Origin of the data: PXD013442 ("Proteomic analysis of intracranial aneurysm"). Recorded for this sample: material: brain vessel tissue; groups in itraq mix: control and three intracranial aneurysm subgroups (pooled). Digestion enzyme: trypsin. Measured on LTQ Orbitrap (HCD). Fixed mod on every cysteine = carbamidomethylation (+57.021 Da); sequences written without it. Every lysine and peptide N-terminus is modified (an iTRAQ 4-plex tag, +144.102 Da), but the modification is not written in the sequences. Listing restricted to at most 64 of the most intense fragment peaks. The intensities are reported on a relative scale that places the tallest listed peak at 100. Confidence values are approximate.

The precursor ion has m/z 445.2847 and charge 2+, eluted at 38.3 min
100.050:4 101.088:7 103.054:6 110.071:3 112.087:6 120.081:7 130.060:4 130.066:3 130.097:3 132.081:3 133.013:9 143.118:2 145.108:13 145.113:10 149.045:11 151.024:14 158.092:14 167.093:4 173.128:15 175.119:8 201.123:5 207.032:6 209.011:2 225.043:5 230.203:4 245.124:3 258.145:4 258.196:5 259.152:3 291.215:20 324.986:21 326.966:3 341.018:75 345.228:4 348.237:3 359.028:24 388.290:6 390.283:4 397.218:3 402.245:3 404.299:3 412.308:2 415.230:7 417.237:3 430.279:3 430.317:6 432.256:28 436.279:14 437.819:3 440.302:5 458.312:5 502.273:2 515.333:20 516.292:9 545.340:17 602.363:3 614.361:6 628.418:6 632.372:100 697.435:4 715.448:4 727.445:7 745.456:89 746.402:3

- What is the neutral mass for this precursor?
  888.555 Da, which is the difference m/z − 1.00728 multiplied by 2.

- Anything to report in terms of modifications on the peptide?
  No, none to report.

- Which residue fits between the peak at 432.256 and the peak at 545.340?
  With a residue mass of 113.084, leucine or isoleucine (L/I) matches the gap of 113.084.

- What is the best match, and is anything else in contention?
  LSLGLSR [98%]

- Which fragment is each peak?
  112.087 -> imm(R-NH3), 158.092 -> y1-NH3, 175.119 -> y1, 230.203 -> a1, 245.124 -> y2-NH3, 258.145 -> internal SLG, 258.196 -> b1, 345.228 -> b2, 415.230 -> y4-NH3, 430.317 -> a3, 432.256 -> y4, 436.279 -> prec-H2O 2+, 440.302 -> b3-H2O, 458.312 -> b3, 515.333 -> b4, 545.340 -> y5, 614.361 -> y6-H2O, 628.418 -> b5, 632.372 -> y6, 697.435 -> b6-H2O, 715.448 -> b6

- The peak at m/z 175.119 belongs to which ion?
  m/z 175.119 = y1; the last residue (R), charge 1+.

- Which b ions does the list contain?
  b1, b2, b3, b4, b5 and b6.